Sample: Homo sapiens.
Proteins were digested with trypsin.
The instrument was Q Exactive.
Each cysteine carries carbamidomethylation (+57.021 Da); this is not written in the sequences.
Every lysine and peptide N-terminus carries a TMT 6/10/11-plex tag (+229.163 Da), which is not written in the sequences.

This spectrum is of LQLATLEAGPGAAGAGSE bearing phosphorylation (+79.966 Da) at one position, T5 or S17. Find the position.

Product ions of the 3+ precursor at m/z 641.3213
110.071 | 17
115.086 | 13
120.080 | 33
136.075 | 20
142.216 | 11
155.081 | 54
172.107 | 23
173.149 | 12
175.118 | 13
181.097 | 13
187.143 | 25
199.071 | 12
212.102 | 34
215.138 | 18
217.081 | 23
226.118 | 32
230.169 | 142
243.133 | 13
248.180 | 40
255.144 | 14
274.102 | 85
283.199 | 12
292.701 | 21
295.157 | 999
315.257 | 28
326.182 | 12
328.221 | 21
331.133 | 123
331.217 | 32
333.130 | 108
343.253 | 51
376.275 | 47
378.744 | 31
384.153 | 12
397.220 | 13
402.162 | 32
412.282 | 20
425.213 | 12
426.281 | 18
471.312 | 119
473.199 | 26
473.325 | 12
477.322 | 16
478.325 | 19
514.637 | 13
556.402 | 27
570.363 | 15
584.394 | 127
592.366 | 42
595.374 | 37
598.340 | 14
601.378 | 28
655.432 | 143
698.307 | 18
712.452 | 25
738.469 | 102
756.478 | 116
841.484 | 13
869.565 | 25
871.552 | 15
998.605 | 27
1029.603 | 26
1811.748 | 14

With the modification on S17 there is a fit to b5 at 756.478, b6 at 869.565 and b7 at 998.605; with it on T5 there is not. S17 bears the modification, and the peptide is LQLATLEAGPGAAGAGS(+79.97)E.

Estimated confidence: near certain
Peak identities:
b4 655.432
cleaved tag 230.169
b3 584.394
b2 471.312
b5 756.478
b5-H2O 738.469
y3-H3PO4 274.102
b1 343.253
internal GPG 212.102
y5-H3PO4 402.162
internal AGP 226.118
a1 315.257
a3 556.402
b7 998.605
y6-H3PO4 473.199
b6 869.565
y2-H3PO4 217.081
y9-H3PO4 698.307
internal PGAAGA 425.213